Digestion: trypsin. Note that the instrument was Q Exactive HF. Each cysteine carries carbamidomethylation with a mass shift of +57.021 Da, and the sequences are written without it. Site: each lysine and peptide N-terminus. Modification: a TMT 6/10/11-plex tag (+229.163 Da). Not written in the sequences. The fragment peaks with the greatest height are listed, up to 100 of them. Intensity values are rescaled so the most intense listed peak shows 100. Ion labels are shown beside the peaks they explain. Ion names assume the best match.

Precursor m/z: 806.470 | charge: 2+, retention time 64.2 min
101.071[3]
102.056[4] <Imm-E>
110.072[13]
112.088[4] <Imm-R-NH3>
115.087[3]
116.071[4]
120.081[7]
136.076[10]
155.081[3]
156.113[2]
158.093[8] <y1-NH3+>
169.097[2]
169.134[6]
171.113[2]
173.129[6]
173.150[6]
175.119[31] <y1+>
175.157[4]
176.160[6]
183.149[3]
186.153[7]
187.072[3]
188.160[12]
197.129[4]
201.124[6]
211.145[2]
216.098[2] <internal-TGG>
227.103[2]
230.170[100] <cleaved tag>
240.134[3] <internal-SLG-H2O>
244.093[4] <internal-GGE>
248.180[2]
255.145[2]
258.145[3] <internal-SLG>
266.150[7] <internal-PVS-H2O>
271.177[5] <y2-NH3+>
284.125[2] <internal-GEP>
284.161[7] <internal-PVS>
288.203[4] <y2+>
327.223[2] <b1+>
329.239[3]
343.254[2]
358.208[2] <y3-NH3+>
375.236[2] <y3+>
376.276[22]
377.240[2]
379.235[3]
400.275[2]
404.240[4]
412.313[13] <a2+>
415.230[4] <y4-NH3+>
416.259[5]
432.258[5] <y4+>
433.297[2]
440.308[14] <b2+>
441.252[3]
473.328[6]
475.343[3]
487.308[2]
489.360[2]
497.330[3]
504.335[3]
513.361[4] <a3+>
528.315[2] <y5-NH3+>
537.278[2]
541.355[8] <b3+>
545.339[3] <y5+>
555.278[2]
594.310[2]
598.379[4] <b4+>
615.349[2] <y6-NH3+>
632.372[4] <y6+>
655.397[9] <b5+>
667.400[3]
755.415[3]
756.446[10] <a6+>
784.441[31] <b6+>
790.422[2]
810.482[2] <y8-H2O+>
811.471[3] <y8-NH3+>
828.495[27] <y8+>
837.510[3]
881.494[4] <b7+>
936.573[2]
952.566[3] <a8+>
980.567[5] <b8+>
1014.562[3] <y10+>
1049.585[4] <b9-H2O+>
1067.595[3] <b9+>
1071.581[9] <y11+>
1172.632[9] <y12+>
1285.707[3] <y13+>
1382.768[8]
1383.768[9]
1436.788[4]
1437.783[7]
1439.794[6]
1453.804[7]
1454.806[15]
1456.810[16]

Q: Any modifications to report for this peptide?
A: No, none to report.

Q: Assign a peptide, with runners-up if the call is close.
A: PLTGGEPVSLGSLR (confidence 99%)